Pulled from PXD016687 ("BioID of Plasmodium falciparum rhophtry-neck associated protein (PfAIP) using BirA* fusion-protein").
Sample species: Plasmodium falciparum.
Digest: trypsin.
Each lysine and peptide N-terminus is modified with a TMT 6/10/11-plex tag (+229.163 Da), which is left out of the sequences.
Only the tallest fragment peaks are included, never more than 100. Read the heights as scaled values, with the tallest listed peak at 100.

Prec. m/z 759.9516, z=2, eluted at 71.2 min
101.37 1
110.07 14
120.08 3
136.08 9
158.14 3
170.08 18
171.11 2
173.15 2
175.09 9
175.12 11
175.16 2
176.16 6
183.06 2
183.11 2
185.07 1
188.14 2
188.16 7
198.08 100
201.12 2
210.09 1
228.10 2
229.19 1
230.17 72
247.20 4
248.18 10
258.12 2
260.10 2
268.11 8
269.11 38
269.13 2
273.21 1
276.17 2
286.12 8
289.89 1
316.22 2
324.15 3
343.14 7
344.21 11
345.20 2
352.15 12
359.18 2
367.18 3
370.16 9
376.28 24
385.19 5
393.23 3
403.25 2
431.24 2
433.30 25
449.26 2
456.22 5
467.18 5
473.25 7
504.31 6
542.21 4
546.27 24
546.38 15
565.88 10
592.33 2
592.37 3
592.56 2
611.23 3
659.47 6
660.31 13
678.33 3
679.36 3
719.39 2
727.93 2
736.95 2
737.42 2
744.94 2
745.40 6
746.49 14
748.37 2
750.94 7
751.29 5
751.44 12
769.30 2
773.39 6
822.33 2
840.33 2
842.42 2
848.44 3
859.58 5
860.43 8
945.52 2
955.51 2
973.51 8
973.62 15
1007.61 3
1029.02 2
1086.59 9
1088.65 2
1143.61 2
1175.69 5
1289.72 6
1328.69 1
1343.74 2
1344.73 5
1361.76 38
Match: NSDNISLLGK
Est. probability: 0.99
Modifications: only the fixed ones
Elemental formula: C60[13C]8H117N15[15N]2O21
Monoisotopic mass: 1517.8819 Da
Mass error: +4.4 ppm
Share of listed intensity explained: 39%
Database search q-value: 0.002
Stretches of unproven order: none
Ion assignments:
230.17: tag ion
433.30: y2
376.28: y1
546.27: b3
546.38: y3
973.62: y7
746.49: y5
660.31: b4
751.44: precursor-NH3++
344.21: b1
1086.59: b8
973.51: b7
860.43: b6
750.94: precursor-H2O++
745.40: a5
773.39: b5
659.47: y4
1175.69: y9
859.58: y6
316.22: a1
1143.61: b9
1088.65: y8
842.42: b6-H2O
955.51: b7-H2O
431.24: b2
945.52: a7
403.25: a2